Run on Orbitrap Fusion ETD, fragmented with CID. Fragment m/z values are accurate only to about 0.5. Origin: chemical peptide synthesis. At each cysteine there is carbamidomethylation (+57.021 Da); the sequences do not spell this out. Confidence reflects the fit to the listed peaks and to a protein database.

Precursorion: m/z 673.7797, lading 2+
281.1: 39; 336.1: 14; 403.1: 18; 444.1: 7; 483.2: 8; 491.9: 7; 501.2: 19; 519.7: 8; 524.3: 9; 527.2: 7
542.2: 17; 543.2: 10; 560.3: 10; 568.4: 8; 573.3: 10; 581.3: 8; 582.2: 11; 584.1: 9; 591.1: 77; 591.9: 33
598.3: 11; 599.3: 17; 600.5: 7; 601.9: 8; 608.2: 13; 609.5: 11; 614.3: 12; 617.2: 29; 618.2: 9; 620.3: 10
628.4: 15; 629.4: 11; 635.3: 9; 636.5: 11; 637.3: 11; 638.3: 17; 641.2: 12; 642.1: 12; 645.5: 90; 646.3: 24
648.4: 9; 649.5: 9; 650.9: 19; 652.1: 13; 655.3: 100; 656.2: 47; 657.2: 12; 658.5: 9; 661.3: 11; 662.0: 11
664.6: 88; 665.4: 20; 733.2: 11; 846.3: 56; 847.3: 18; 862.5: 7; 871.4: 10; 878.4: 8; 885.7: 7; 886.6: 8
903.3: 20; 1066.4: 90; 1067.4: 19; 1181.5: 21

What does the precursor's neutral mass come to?
1345.545 Da, i.e. (m/z − 1.00728) × 2.

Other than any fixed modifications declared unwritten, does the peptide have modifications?
Nope.

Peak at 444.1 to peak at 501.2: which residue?
Between the peaks lies a gap of 57.1, matching glycine (G), for which the residue mass is 57.0.

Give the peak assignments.
y2+ +DF = 281.1, y3+ +Y = 444.1, y4+ +G = 501.2, y5+ +I = 614.3, b6+ = 733.2, b7+ +I = 846.3, b8+ +G = 903.3, b9+ +Y = 1066.4, b10+ +D = 1181.5, b10++ = 591.1, y4-H2O+ = 483.2, prec-H2O++ = 664.6, b7+ M+1 = 847.3, b9+ M+1 = 1067.4

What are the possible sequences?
{"YTSHEDIGYDF": "99%"}